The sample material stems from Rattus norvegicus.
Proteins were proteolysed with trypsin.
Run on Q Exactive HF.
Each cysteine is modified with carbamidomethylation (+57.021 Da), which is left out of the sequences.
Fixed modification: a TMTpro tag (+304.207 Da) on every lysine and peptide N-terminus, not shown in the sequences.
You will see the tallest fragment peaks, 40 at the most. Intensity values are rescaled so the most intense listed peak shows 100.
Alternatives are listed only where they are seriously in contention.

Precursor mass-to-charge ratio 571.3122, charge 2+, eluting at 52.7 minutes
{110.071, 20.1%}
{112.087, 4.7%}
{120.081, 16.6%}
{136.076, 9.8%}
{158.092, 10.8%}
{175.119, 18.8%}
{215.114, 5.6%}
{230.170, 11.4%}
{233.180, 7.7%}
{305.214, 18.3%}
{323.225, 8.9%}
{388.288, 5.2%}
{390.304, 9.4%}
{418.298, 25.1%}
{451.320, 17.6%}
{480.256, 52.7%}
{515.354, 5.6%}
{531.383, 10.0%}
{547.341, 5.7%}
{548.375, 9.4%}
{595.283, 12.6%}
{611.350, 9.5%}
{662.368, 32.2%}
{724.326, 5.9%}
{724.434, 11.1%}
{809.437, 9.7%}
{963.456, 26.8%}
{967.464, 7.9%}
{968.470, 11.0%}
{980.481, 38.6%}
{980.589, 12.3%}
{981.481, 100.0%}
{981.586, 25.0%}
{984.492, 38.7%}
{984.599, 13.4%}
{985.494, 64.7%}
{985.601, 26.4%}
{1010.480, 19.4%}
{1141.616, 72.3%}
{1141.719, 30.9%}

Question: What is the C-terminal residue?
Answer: Arginine, i.e. R.

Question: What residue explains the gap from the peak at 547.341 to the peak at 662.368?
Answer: Gap: 115.027 | Match: aspartate (D) | Residue mass: 115.027

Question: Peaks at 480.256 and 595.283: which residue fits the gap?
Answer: The match is aspartate (D): gap 115.027, residue mass 115.027.

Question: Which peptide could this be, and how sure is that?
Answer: LEDFTGR - 0.99

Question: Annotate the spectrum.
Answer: 112.087 [imm(R-17)] | 120.081 [imm(F)] | 158.092 [y1-17] | 175.119 [y1] | 215.114 [y2-17] | 305.214 [tag ion] | 390.304 [a1] | 418.298 [b1] | 480.256 [y4] | 547.341 [b2] | 595.283 [y5] | 662.368 [b3] | 724.326 [y6] | 809.437 [b4] | 1141.616 [precursor]

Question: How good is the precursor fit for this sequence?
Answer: The deviation from the calculated m/z of 571.3123 is -0.1 ppm.

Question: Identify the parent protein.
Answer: Guanylate cyclase soluble subunit alpha-1 (Gucy1a1, P19686), residues 389 to 395; the same sequence is also encoded elsewhere (other genes: 1).